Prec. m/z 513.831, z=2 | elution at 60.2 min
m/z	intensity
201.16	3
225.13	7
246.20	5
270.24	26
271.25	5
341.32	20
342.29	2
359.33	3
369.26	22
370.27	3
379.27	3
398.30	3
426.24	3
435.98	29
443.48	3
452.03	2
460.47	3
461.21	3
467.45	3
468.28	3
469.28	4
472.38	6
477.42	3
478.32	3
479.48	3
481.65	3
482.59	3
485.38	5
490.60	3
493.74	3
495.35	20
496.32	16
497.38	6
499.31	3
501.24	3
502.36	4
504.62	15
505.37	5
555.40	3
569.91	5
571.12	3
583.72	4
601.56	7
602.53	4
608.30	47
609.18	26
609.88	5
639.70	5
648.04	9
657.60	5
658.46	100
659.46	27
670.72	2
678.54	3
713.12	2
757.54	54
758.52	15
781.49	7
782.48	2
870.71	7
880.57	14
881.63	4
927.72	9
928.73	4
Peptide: VGLVGEILVK
Confidence: almost certain
PTMs: none
Matched intensity: 58%
Stretches of unproven order: none
Annotation: 246.20: y2 | 359.33: y3 | 472.38: y4 | 658.46: y6 | 757.54: y7 | 870.71: y8 | 435.98: y8^2 | 927.72: y9 | 270.24: b3 | 369.26: b4 | 426.24: b5 | 555.40: b6 | 781.49: b8 | 880.57: b9 | 398.30: a5 | 341.32: a4 or y3-H2O | 370.27: b4 iso1 | 659.46: y6 iso1 | 758.52: y7 iso1 | 782.48: b8 iso1 | 881.63: b9 iso1 | 928.73: y9 iso1

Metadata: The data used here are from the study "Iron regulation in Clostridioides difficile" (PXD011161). Species sampled: Clostridioides difficile 050-P50-2011. Cells lysed by sonication in urea/thiourea/CHAPS buffer, acetone precipitation, SDS-PAGE with lanes cut into 10 slices, in-gel trypsin digestion; nanoLC (self-packed C18, 80 min acetic acid/acetonitrile gradient) on an Orbitrap Elite. Sample details: material: cells (cytoplasmic proteome); genotype: wild type; treatment: low iron; dose: 0.2 µM iron; time: exponential growth phase; medium: Clostridium difficile minimal medium (CDMM). For digestion, trypsin was used. The peptide ions were fragmented by CID; the mass spectrometer was LTQ Orbitrap Elite. Low-resolution MS/MS; allow 0.5 m/z on fragment masses.